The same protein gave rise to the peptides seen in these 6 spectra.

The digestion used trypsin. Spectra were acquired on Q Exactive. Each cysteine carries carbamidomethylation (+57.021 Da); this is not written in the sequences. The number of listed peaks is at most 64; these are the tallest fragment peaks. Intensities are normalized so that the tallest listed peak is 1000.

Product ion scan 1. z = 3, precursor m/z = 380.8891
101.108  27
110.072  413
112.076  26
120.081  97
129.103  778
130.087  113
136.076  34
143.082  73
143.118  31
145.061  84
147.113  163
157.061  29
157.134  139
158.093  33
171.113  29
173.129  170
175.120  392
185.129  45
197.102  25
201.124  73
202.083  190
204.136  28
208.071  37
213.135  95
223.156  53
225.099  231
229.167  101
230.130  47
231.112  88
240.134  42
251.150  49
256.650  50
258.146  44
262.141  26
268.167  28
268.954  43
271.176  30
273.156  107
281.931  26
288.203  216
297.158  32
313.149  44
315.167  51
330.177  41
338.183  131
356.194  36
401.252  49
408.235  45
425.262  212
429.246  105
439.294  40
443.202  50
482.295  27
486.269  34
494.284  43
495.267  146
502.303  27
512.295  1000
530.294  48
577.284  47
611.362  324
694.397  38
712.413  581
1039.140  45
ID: KSGGVTVSHLR
Est. probability: 0.99
Other contenders: none
Fragment ions: y1 at 175.120, y2 at 288.203, y3 at 425.262, y3++ at 213.135, y4 at 512.295, y4++ at 256.650, y5 at 611.362, y6 at 712.413, b3 at 273.156, b4 at 330.177, b5 at 429.246, b6 at 530.294, y1-NH3 at 158.093, y2-NH3 at 271.176, y3-NH3 at 408.235, y4-H2O at 494.284, y4-NH3 at 495.267, y6-H2O at 694.397, b4-NH3 at 313.149, a1 at 101.108, a5 at 401.252, int. SG at 145.061, int. VT-CO at 173.129, int. SH-CO at 197.102, int. VT at 201.124, int. SGG at 202.083, int. HL-CO at 223.156, int. SH at 225.099, int. GVT-H2O at 240.134, int. HL at 251.150, int. GVT at 258.146, int. GGVT at 315.167, int. SHL at 338.183, imm. H at 110.072

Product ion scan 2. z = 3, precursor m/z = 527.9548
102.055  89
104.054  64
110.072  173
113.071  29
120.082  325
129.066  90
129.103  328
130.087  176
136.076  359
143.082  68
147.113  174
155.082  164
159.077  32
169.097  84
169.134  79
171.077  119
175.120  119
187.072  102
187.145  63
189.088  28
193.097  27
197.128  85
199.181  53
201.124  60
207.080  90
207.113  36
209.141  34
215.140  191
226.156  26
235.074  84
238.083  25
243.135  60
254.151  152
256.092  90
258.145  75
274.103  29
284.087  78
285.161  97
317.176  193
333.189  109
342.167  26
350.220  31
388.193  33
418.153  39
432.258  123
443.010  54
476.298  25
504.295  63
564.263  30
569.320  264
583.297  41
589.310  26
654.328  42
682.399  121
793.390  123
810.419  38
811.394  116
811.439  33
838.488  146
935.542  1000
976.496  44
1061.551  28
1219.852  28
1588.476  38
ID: M(ox)SGELLPGVLHVSAR
Est. probability: 0.99
Other contenders: none
Fragment ions: y1 at 175.120, y3 at 333.189, y4 at 432.258, y5 at 569.320, y5++ at 285.161, y6 at 682.399, y8 at 838.488, y9 at 935.542, b2 at 235.074, b2-CH4SO at 171.077, a2 at 207.080, int. PGV at 254.151, int. SGE-H2O at 256.092, int. VSA at 258.145, int. SGE at 274.103, int. VLH at 350.220, int. PGVLH at 504.295, imm. E at 102.055, imm. M at 104.054, imm. H at 110.072

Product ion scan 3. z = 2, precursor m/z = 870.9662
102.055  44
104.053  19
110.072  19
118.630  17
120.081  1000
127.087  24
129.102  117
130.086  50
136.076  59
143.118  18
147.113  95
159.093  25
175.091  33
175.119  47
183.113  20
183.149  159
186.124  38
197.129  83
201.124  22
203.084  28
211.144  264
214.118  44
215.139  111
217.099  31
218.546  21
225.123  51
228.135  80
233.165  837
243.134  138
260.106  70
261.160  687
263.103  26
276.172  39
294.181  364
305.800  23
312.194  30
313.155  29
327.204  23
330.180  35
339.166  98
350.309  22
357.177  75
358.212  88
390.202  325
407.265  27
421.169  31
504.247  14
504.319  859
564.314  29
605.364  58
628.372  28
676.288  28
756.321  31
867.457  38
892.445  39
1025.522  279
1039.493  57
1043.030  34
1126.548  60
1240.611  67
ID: FLELNVGTDFTPLFK
Est. probability: 0.99
Other contenders: none
Fragment ions: y1 at 147.113, y2 at 294.181, y3 at 407.265, y4 at 504.319, y5 at 605.364, y7 at 867.457, y9 at 1025.522, b2 at 261.160, b3 at 390.202, y1-H2O at 129.102, y1-NH3 at 130.086, y2-H2O at 276.172, a2 at 233.165, int. PL-CO at 183.149, int. NV-CO at 186.124, int. PL at 211.144, int. NV at 214.118, int. LE-CO at 215.139, int. LE-H2O at 225.123, int. LN at 228.135, int. LE at 243.134, int. DF at 263.103, int. TPL at 312.194, int. LNV at 327.204, int. ELN-H2O at 339.166, int. ELN at 357.177, int. PLF at 358.212, int. GTDF at 421.169, imm. E at 102.055, imm. F at 120.081

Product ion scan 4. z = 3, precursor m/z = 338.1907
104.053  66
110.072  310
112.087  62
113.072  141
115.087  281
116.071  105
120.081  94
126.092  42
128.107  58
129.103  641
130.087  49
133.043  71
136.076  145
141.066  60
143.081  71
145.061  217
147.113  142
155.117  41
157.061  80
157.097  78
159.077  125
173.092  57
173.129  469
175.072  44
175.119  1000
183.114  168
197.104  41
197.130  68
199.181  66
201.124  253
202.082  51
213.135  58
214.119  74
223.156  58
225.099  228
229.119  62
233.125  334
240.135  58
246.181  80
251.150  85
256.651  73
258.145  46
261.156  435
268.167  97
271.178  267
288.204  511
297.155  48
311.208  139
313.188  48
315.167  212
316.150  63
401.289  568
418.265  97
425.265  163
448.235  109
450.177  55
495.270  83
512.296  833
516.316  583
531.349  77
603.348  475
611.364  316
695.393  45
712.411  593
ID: SGGVTVSHLR
Est. probability: 0.99
Other contenders: none
Fragment ions: y1 at 175.119, y2 at 288.204, y3 at 425.265, y3++ at 213.135, y4 at 512.296, y4++ at 256.651, y5 at 611.364, y6 at 712.411, b2 at 145.061, b3 at 202.082, y2-NH3 at 271.178, y4-NH3 at 495.270, int. GGV at 214.119, int. GVT-H2O at 240.135, int. GVT at 258.145, int. GGVT at 315.167, imm. H at 110.072, imm. R-NH3 at 112.087

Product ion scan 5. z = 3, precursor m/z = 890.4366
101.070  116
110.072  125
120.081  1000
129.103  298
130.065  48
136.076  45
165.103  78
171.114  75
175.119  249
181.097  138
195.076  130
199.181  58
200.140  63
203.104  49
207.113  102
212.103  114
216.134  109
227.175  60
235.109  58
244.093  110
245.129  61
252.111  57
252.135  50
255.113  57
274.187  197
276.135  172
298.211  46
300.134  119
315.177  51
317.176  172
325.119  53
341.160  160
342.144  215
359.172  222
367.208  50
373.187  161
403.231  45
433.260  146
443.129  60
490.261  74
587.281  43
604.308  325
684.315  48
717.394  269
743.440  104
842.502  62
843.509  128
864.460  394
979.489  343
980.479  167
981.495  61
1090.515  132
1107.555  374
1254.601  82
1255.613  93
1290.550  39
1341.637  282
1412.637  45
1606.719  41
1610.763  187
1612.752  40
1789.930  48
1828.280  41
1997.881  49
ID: NPFQLDSKEPTASFQDFINSEVR
Est. probability: 0.99
Other contenders: none
Fragment ions: y1 at 175.119, y2 at 274.187, y3 at 403.231, y4 at 490.261, y5 at 604.308, y6 at 717.394, y7 at 864.460, y8 at 979.489, y9 at 1107.555, y10 at 1254.601, y11 at 1341.637, y14 at 1610.763, b2 at 212.103, b3 at 359.172, b19++ at 1090.515, y5-NH3 at 587.281, b2-NH3 at 195.076, b3-H2O at 341.160, b3-NH3 at 342.144, int. SF-CO at 207.113, int. SK at 216.134, int. SF at 235.109, int. QD at 244.093, int. PF at 245.129, int. FQ at 276.135, int. PFQ at 373.187, imm. Q at 101.070, imm. F at 120.081, y10 isotope at 1255.613

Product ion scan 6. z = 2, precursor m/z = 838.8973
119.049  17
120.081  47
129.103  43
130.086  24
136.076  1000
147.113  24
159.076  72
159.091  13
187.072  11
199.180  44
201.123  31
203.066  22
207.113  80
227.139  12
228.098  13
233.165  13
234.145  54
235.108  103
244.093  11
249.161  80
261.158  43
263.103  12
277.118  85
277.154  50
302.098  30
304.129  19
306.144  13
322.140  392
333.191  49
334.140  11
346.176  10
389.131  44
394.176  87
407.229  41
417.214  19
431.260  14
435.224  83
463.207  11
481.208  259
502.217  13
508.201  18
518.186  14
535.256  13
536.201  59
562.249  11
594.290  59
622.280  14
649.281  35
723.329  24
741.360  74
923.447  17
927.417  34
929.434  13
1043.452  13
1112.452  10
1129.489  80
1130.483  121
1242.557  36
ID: SAYLISDADFISCSK
Est. probability: 0.99
Other contenders: none
Fragment ions: y1 at 147.113, y2 at 234.145, y3 at 394.176, y4 at 481.208, y5 at 594.290, y6 at 741.360, y8 at 927.417, y10 at 1129.489, y11 at 1242.557, b2 at 159.076, b3 at 322.140, b4 at 435.224, y1-H2O at 129.103, y1-NH3 at 130.086, y10-NH3 at 1112.452, b3-H2O at 304.129, b4-H2O at 417.214, a4 at 407.229, int. DA at 187.072, int. IS at 201.123, int. SD at 203.066, int. AY-CO at 207.113, int. FI-CO at 233.165, int. AY at 235.108, int. YL-CO at 249.161, int. FI at 261.158, int. DF at 263.103, int. YL at 277.154, int. DAD at 302.098, int. ADF at 334.140, int. SDAD at 389.131, imm. F at 120.081, imm. Y at 136.076

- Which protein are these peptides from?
  Pyruvate:ferredoxin (Flavodoxin) oxidoreductase (nifJ, A0AAE6IUL6, Treponema phagedenis).

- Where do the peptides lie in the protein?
  MSGELLPGVLHVSAR (100-114), KSGGVTVSHLR (458-468), SGGVTVSHLR (459-468), SAYLISDADFISCSK (476-490), FLELNVGTDFTPLFK (897-911), NPFQLDSKEPTASFQDFINSEVR (1144-1166).

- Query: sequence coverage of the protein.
  Sequence coverage is 7% (79 of 1202 residues).